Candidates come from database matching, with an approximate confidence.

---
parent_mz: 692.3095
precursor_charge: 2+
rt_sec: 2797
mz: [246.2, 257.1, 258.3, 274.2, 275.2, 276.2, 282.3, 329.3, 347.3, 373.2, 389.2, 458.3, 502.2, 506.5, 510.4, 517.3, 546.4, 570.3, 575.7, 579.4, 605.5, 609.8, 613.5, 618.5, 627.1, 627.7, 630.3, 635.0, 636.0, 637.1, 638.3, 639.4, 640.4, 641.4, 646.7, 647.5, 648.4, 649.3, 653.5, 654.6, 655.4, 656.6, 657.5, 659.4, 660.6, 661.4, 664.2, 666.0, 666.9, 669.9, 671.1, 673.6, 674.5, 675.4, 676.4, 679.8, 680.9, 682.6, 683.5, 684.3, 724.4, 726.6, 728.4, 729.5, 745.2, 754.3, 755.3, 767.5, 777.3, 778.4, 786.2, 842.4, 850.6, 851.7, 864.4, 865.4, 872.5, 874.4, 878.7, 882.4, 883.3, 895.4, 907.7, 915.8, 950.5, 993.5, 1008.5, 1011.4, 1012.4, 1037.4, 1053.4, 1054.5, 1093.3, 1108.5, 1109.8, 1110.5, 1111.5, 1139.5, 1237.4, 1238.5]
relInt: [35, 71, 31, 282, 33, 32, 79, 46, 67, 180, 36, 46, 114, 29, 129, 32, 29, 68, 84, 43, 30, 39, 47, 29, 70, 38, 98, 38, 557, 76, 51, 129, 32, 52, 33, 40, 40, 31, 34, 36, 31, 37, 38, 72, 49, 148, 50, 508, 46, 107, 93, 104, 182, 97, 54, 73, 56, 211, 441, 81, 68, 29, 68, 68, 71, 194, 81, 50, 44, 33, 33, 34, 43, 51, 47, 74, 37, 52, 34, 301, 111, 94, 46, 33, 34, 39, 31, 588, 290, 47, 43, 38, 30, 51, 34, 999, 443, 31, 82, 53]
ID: IC(+57.02)VEQDEYAEK (very strong)
Modified residues: carbamidomethylation on C2 | Formula: C58H90N14O23S | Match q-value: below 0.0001 | Residues the ladder does not order: none
Assignments:
a(2): 246.2
b(2): 274.2
y(2): 276.2
b(3): 373.2
b(4): 502.2
y(4): 510.4
b(5): 630.3
y(10)^2+: 636.0
y(5): 639.4
y(5) isotope: 640.4
p-H2O^2+: 683.5
b(6)-NH3: 728.4
b(6): 745.2
y(6): 754.3
y(6) isotope: 755.3
y(7)-H2O: 864.4
b(7): 874.4
y(7): 882.4
y(7) isotope: 883.3
y(8)-H2O: 993.5
y(8): 1011.4
y(8) isotope: 1012.4
b(8): 1037.4
b(9): 1108.5
y(9): 1110.5
y(9) isotope: 1111.5
b(10): 1237.4
b(10) isotope: 1238.5

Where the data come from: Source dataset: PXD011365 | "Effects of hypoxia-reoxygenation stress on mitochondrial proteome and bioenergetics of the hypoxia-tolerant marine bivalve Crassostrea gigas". Sample source (organism): Magallana gigas. The study asks how hypoxia-reoxygenation stress changes mitochondrial function and the mitochondrial proteome and phosphoproteome of the hypoxia-tolerant Pacific oyster. Gill mitochondria from oysters exposed to normoxia (control), 24 h hypoxia, or hypoxia followed by 1 h reoxygenation were analysed. Total mitochondrial proteome (n=3 per condition) and phosphoprotein-enriched fractions (n=5 per condition) were measured. Conditions of this sample: material: gill mitochondria; extract: phosphoprotein-enriched mitochondrial proteins. Digested with trypsin. Fragmentation type: CID. Expect fragment mass errors of up to 0.5 m/z.